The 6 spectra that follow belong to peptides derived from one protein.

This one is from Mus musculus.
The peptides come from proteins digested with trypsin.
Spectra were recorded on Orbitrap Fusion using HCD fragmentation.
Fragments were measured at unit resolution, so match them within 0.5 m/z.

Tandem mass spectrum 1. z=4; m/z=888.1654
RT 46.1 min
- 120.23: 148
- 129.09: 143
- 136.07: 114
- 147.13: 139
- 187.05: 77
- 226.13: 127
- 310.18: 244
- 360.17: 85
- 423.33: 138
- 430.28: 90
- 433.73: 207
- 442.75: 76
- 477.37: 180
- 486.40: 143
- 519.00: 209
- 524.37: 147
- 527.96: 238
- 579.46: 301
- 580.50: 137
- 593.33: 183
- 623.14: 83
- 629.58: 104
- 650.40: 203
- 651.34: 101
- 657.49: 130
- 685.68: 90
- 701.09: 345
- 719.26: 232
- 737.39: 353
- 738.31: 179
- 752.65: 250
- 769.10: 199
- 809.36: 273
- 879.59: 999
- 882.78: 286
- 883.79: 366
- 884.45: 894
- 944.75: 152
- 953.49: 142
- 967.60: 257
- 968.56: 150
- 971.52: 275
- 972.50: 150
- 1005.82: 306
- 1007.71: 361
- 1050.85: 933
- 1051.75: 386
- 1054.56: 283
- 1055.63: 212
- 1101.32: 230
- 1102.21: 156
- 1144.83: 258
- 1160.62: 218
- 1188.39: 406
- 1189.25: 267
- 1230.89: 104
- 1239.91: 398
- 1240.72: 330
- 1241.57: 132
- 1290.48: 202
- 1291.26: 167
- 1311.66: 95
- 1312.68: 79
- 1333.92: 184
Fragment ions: y1 147.13, y2 310.18, y3 423.33, y8 967.60, y9 1054.56, y12 1311.66, y14^2 769.10, y17^2 944.75, y19^2 1050.85, y19^3 701.09, y20^2 1101.32, y21^2 1144.83, y22^2 1188.39, y23^2 1239.91, y24^2 1290.48, y25^2 1333.92, b4 430.28, b5 593.33, b7 737.39, b8 884.45, b8^2 442.75, b9 971.52, b9^2 486.40, b19^2 1007.71, b23^3 809.36, b29^3 1005.82, b9-H2O 953.49, a1 or y1-H2O 129.09, y9^2 or b10-H2O^2 527.96, y5 or b6 650.40, precursor-H2O^4 883.79, imm. F 120.23, imm. Y 136.07, b7 isotope 738.31, y8 isotope 968.56, b9 isotope 972.50, y9 isotope 1055.63, y12 isotope 1312.68
Putative IDs:
  RDSAYGSFSTCSSTPDHTLPKADASSTENILYK [0.99]

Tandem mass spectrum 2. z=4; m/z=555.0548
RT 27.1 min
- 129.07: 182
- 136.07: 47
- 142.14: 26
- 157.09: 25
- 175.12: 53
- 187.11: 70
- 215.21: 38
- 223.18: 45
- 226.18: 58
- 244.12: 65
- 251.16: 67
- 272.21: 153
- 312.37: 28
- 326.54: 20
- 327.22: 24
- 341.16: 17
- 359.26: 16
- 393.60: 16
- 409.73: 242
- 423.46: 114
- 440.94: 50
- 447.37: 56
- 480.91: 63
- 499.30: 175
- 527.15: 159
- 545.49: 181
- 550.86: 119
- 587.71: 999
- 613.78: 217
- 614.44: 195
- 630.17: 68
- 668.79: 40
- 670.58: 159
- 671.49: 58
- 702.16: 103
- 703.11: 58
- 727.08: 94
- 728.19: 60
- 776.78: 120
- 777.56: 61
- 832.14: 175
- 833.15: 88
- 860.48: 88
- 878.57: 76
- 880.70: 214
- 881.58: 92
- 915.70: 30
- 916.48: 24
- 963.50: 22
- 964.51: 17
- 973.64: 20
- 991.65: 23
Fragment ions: y1 175.12, y7^2 423.46, y8^2 480.91, y9^2 545.49, y10^2 613.78, y10^3 409.73, y11^2 670.58, y11^3 447.37, y12^2 727.08, y14^2 832.14, y15^2 880.70, y15^3 587.71, y16^3 630.17, y18^3 702.16, b2 215.21, b8 878.57, b9 991.65, y1-H2O 157.09, b8-H2O 860.48, b9-H2O 973.64, a2 187.11, precursor-H2O^4 550.86
Putative IDs:
  LTDKPPLLIHEDNSARIER [0.99]

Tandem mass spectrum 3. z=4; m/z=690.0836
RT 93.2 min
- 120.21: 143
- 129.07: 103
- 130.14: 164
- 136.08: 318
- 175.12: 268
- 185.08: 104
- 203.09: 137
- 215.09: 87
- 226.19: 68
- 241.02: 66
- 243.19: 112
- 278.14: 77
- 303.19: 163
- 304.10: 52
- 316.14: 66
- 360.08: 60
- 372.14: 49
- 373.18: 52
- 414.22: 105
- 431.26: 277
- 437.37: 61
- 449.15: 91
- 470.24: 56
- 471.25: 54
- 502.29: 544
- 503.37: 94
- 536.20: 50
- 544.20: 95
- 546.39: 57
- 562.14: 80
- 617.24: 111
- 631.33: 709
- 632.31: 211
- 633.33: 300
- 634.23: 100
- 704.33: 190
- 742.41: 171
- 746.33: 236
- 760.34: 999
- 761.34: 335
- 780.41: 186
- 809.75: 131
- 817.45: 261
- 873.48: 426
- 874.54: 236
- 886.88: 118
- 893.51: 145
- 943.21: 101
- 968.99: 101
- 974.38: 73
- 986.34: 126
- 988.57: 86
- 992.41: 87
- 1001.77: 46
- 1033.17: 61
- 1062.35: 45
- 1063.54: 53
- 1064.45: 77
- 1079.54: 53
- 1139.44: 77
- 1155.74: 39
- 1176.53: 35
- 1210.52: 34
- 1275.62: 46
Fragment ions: y1 175.12, y2 303.19, y3 431.26, y4 502.29, y5 631.33, y6 760.34, y7 873.48, y7^2 437.37, y13^2 809.75, y16^2 968.99, y17^2 1033.17, b2 203.09, b4 449.15, b5 562.14, b9 992.41, b10 1139.44, b15^2 886.88, b16^2 943.21, y3-NH3 414.22, y6-H2O 742.41, b2-H2O 185.08, b5-H2O 544.20, b9-H2O 974.38, imm. F 120.21, imm. Y 136.08, y4 isotope 503.37, y5 isotope 632.31, y6 isotope 761.34, y7 isotope 874.54
Putative IDs:
  TTMDLMEGIFPKDEYLLEEAQQR [0.99]

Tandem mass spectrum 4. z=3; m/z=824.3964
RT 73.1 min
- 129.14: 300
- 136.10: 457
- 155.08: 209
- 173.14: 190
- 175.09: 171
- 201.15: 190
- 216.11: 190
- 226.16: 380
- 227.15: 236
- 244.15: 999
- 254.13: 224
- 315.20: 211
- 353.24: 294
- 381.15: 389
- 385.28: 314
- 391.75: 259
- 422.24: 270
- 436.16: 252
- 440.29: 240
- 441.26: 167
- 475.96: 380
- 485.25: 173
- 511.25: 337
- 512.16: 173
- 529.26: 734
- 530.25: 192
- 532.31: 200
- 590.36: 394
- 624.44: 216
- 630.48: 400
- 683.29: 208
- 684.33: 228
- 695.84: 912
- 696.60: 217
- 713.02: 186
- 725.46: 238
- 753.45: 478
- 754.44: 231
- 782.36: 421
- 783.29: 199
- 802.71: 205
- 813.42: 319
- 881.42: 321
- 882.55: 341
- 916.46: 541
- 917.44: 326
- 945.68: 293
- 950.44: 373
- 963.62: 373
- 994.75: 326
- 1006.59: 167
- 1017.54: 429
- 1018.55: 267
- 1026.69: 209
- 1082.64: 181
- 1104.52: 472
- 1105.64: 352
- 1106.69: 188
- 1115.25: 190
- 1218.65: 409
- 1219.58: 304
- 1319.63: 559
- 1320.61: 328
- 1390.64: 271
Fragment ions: y3 315.20, y6 590.36, y7 753.45, y8 916.46, y9 1017.54, y10 1104.52, y11 1218.65, y12 1319.63, y13 1390.64, y13^2 695.84, b5 529.26, b7 683.29, b8 782.36, b8^2 391.75, b9 881.42, b14^2 684.33, y1-H2O 129.14, b4-NH3 381.15, b5-H2O 511.25, b10-H2O 950.44, b20-H2O^2 1026.69, a2 216.11, y2-H2O or b2-H2O 226.16, b2 or y2 244.15, imm. Y 136.10, b5 isotope 530.25, y7 isotope 754.44, b8 isotope 783.29, y8 isotope 917.44, y9 isotope 1018.55, y10 isotope 1105.64, y11 isotope 1219.58, y12 isotope 1320.61
Putative IDs:
  QDPGMPGVVSLATNSTYYSTSAPK [0.99]

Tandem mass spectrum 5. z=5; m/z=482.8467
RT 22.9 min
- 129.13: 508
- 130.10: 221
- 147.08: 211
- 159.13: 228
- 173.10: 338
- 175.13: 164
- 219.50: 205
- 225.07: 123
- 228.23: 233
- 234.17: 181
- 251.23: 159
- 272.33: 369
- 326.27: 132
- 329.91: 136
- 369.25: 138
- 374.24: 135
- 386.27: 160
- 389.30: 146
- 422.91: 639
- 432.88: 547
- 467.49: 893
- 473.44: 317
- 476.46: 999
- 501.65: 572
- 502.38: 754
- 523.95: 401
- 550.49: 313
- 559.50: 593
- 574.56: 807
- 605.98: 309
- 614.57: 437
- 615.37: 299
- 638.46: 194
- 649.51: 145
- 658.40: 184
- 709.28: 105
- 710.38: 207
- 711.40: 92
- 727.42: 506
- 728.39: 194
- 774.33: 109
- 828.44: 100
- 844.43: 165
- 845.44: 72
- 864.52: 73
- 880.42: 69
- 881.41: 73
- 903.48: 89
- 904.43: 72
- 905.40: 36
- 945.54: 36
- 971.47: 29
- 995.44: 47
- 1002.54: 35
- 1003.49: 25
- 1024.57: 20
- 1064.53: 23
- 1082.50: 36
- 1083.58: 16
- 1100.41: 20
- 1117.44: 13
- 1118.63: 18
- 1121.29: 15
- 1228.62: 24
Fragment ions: y1 147.08, y2 234.17, y5 502.38, y6 658.40, y6^2 329.91, y7 844.43, y7^2 422.91, y8 945.54, y8^2 473.44, y9 1002.54, y10^2 559.50, y14^2 774.33, b3 386.27, b6 727.42, b7 864.52, b7^2 432.88, b8^2 476.46, b9 1064.53, b10^3 389.30, y1-H2O 129.13, y11-NH3 1228.62, b3-NH3 369.25, b6-NH3 710.38, b10-H2O^2 574.56, b11-H2O^2 638.46, b5 or y11-H2O^2 614.57, imm. W 159.13, b6-NH3 isotope 711.40, b6 isotope 728.39, y7 isotope 845.44
Putative IDs:
  QRTPMLHSLTQDGTWRPGNSK [0.95]

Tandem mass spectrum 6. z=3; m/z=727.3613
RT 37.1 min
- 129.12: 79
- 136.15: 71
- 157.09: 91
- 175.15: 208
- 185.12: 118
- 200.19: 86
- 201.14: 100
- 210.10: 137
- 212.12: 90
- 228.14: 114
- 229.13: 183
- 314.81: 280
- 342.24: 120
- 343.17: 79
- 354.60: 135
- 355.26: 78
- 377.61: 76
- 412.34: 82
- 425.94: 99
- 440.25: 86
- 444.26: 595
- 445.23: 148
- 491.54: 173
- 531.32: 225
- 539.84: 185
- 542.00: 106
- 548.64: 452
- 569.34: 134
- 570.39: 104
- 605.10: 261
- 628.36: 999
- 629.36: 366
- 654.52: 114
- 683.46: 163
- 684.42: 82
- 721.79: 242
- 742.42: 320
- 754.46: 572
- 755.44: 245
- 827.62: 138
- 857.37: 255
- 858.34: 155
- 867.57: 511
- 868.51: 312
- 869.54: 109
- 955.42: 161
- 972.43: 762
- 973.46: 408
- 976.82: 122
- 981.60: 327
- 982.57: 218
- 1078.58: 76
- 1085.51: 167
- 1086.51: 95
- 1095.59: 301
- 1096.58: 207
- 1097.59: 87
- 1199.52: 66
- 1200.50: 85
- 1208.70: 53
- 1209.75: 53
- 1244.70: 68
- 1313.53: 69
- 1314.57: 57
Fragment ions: y1 175.15, y4 444.26, y5 531.32, y6 628.36, y6^2 314.81, y7 742.42, y8 857.37, y9 972.43, y10 1085.51, y11 1199.52, y12 1313.53, b2 185.12, b4 440.25, b5 569.34, b6 683.46, b6^2 342.24, b7 754.46, b7^2 377.61, b8 867.57, b9 981.60, b9^2 491.54, b10 1095.59, b10^2 548.64, b11 1208.70, b11^2 605.10, y9-NH3 955.42, b10-NH3 1078.58, a4 412.34, a2 or y1-H2O 157.09, precursor-H2O^3 721.79, y4 isotope 445.23, y6 isotope 629.36, b6 isotope 684.42, b7 isotope 755.44, y8 isotope 858.34, b8 isotope 868.51, y9 isotope 973.46, b9 isotope 982.57, y10 isotope 1086.51, b10 isotope 1096.58, y12 isotope 1314.57
Putative IDs:
  LARVENALNNLDDNPSPGDR [0.99]

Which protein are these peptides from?
Protein Shroom2 (Shroom2, A2ALU4).

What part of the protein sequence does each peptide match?
RDSAYGSFSTCSSTPDHTLPKADASSTENILYK (211-243), QRTPMLHSLTQDGTWRPGNSK (604-624), LTDKPPLLIHEDNSARIER (1051-1069), TTMDLMEGIFPKDEYLLEEAQQR (1210-1232), QDPGMPGVVSLATNSTYYSTSAPK (1250-1273), LARVENALNNLDDNPSPGDR (1374-1393).

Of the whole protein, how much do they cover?
Of the 1481 residues in the protein, the peptides cover 140, or 9%.